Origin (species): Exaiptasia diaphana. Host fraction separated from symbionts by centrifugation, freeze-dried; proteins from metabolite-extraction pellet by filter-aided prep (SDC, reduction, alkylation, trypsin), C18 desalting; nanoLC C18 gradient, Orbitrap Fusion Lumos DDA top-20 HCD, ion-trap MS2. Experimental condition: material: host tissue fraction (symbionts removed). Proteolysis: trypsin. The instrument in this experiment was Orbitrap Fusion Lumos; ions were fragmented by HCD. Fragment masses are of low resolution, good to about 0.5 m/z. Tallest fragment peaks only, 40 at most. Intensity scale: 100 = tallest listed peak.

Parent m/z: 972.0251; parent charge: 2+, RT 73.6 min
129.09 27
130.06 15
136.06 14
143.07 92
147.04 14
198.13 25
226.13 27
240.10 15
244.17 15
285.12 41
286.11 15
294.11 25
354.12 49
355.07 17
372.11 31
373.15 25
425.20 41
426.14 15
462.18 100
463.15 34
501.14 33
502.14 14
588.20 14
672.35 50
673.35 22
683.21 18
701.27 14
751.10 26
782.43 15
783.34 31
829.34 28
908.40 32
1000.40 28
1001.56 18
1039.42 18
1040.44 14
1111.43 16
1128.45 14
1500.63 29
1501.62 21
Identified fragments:
- y1-H2O, 129.09
- a1, 143.07
- y1, 147.04
- b2, 285.12
- y2, 294.11
- b3-H2O, 354.12
- b3, 372.11
- b4-H2O, 425.20
- y4, 462.18
- y4 M+1, 463.15
- y9++, 501.14
- y6, 672.35
- y6 M+1, 673.35
- y13++, 751.10
- y7-H2O, 782.43
- y7-NH3, 783.34
- y9, 1000.40
- y9 M+1, 1001.56
- y10, 1128.45
- y13, 1500.63
- y13 M+1, 1501.62
Peptide: (cam)-INSAPQFQSIQPIPAFK, probability 0.70